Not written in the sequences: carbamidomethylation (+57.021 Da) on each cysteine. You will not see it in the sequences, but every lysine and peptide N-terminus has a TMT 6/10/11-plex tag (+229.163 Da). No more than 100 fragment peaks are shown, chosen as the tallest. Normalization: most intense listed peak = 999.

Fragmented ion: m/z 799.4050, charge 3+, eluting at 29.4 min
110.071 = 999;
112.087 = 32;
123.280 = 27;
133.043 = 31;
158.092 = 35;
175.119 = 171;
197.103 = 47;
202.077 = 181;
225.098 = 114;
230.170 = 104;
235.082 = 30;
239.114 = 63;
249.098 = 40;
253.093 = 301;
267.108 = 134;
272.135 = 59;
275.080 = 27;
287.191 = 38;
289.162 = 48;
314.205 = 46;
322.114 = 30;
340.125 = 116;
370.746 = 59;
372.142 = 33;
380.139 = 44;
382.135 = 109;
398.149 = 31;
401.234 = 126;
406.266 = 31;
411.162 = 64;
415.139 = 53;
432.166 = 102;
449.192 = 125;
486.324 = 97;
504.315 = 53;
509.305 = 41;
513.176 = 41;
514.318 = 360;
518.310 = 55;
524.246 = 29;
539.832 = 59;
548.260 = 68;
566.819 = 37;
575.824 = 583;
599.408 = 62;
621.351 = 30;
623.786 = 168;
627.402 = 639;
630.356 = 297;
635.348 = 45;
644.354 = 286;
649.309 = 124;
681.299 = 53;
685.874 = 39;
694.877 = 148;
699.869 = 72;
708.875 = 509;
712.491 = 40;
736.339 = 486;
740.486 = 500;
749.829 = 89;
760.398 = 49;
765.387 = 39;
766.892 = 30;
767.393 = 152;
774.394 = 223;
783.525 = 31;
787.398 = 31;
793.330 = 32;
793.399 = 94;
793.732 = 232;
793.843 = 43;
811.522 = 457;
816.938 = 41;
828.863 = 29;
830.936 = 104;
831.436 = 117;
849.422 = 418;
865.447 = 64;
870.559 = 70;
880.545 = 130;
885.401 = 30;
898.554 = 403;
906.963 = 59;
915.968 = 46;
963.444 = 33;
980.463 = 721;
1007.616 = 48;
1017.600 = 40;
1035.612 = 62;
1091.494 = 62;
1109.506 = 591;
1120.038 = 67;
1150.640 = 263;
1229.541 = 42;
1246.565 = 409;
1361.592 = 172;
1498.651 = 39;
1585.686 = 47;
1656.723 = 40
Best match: GNLLLASHDHEMLSTVCNR
Conf.: tentative, 60%
Close rivals: GNILLASHDHEMLSTVCNR (tentative, 40%)
The I/L forms fit the peaks equally well.
Labelled peaks under the best match: 175.119: y(1), 289.162: y(2), 449.192: y(3), 225.098: y(3)^2, 548.260: y(4), 649.309: y(5), 736.339: y(6), 849.422: y(7), 980.463: y(8), 1109.506: y(9), 1246.565: y(10), 623.786: y(10)^2, 1361.592: y(11), 681.299: y(11)^2, 1498.651: y(12), 749.829: y(12)^2, 1585.686: y(13), 1656.723: y(14), 828.863: y(14)^2, 885.401: y(15)^2, 287.191: b(1), 401.234: b(2), 514.318: b(3), 627.402: b(4), 740.486: b(5), 811.522: b(6), 898.554: b(7), 1035.612: b(8), 518.310: b(8)^2, 1150.640: b(9), 575.824: b(9)^2, 644.354: b(10)^2, 708.875: b(11)^2, 774.394: b(12)^2, 830.936: b(13)^2, 158.092: y(1)-NH3, 272.135: y(2)-NH3, 432.166: y(3)-NH3, 963.444: y(8)-NH3, 1091.494: y(9)-H2O, 1229.541: y(10)-NH3, 880.545: b(7)-H2O, 1017.600: b(8)-H2O, 509.305: b(8)-H2O^2, 566.819: b(9)-H2O^2, 635.348: b(10)-H2O^2, 699.869: b(11)-H2O^2, 765.387: b(12)-H2O^2, 865.447: b(14)-H2O^2, 915.968: b(15)-H2O^2, 486.324: a(3), 599.408: a(4), 712.491: a(5), 783.525: a(6), 870.559: a(7), 1007.616: a(8), 793.399: precursor-H2O^3, 793.732: precursor-NH3^3, 239.114: internal-HE-CO, 249.098: internal-HE-H2O, 253.093: internal-HD, 267.108: internal-HE, 275.080: internal-CN, 322.114: internal-SHD-H2O, 340.125: internal-SHD, 380.139: internal-HEM-H2O, 382.135: internal-DHE, 398.149: internal-HEM, 411.162: internal-ASHD, 513.176: internal-DHEM, 110.071: Imm-H, 112.087: Imm-R-NH3, 133.043: Imm-C(cam), 230.170: whole tag, 831.436: b(13)^2 isotope

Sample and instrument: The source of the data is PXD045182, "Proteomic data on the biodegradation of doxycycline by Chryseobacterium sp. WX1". The sample under study is from Chryseobacterium sp. P567. Sample conditions: strain: WX1; material: cells; time: 24 h; medium: doxycycline degradation medium. The proteins were cleaved with trypsin. Mass spectrometer Orbitrap Exploris 480, fragmentation HCD.